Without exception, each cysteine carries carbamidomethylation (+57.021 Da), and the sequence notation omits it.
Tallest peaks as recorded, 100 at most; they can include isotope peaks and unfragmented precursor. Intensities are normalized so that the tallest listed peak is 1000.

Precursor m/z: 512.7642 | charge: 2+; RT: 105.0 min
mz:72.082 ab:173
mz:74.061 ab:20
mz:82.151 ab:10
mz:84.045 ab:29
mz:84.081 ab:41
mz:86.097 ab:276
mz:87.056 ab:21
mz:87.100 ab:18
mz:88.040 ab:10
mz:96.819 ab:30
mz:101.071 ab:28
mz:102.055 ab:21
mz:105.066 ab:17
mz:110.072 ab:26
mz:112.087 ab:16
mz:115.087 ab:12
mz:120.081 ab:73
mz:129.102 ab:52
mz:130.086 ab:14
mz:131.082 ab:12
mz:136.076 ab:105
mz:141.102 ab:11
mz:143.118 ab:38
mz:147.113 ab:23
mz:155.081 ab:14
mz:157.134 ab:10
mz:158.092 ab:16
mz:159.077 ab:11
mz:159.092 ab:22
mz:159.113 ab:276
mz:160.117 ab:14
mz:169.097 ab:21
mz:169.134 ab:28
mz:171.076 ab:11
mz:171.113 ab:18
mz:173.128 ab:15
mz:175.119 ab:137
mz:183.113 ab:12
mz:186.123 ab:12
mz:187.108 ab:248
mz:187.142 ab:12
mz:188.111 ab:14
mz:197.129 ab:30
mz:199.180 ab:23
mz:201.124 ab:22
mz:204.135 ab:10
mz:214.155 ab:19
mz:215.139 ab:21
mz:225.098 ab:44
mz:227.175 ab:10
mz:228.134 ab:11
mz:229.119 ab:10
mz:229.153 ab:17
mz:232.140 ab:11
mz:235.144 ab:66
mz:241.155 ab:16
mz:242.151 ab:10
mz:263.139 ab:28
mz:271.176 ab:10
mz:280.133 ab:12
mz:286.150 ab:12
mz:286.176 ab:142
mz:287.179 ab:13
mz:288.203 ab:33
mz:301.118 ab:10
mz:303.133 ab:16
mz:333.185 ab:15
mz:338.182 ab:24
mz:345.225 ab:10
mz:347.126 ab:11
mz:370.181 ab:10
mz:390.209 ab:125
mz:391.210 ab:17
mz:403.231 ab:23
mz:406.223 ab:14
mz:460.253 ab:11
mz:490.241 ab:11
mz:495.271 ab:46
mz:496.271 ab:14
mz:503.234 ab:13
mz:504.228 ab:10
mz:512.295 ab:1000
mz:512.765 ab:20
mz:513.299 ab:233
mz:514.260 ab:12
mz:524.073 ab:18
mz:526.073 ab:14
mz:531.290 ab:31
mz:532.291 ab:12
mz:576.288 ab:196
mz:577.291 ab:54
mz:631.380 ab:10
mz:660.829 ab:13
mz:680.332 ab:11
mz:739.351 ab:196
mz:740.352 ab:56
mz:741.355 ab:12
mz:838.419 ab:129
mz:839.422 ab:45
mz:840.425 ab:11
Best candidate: SVVYWGTGR
Match probability: 0.99
Mods: none
Chemical formula: C47H69N13O13
Calculated mass: 1023.5138 Da
Precursor error: +0.1 ppm
Matched intensity: 45%
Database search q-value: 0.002
Precursor neutral mass: 1023.514 Da
Cleavage: one end was not made by the enzyme
Peaks accounted for: immonium V 72.08; immonium T 74.06; immonium R-NH3 112.09; GT-CO internal 131.08; immonium Y 136.08; y1-NH3 158.09; GT internal 159.08; immonium W 159.09; a2 159.11; a2 13C 160.12; b2-H2O 169.10; y1 175.12; b2 187.11; b2 13C 188.11; y2 232.14; VY-CO internal 235.14; VY internal 263.14; y5-NH3^2+ 280.13; b3 286.18; b3 13C 287.18; y3 333.19; y6^2+ 370.18; y4 390.21; y4 13C 391.21; precursor^2+ 512.77; y5 576.29; y5 13C 577.29; y6 739.35; y6 13C 740.35; y6 13C2 741.36; y7 838.42; y7 13C 839.42; y7 13C2 840.43

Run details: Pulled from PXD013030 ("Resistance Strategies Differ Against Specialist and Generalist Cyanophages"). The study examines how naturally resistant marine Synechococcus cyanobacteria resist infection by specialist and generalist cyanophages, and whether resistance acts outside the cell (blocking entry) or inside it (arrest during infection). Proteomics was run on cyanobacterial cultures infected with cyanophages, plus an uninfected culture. Sample details: organism: Synechococcus; treatment: uninfected. The digestion used trypsin. Fragment spectra were generated by HCD and measured on Q Exactive.